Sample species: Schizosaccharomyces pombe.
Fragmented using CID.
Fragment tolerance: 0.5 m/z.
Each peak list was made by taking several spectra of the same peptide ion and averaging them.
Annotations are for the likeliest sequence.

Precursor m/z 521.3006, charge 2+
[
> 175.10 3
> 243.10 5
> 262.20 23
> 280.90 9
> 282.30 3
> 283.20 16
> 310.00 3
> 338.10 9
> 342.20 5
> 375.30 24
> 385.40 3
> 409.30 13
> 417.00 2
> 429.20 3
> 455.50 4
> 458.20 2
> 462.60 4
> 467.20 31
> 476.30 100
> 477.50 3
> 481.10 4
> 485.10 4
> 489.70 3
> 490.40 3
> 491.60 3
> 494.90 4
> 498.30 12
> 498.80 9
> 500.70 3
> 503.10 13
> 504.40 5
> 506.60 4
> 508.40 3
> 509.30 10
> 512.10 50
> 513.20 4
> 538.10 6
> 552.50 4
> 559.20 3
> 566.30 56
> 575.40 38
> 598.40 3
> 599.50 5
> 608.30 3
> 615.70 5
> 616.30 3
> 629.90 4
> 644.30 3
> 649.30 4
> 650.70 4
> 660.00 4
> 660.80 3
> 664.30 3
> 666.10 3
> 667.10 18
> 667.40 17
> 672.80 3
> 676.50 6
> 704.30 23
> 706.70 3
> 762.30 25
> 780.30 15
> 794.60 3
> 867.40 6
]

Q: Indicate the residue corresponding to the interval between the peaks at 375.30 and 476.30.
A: The two peaks differ by 101.00; this matches threonine (T), residue mass 101.05.

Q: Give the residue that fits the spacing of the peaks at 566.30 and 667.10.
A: The separation is 100.80, consistent with threonine (T) at residue mass 101.05.

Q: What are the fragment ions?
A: 175.10: y1, 262.20: y2, 338.10: b3, 375.30: y3, 409.30: y7^2, 458.20: y4-18, 467.20: b4, 476.30: y4, 512.10: precursor-18^2, 566.30: b5, 575.40: y5, 649.30: b6-18, 667.10: b6, 704.30: y6, 762.30: b7-18, 780.30: b7, 867.40: b8

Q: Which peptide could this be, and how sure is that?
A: Q(pyro)IIEVTLSR (99%)

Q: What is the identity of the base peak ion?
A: It is y4 at m/z 476.30: the last 4 residues (TLSR), charge 1+.

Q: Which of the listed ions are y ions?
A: y1, y2, y3, y4, y5, y6 and y7.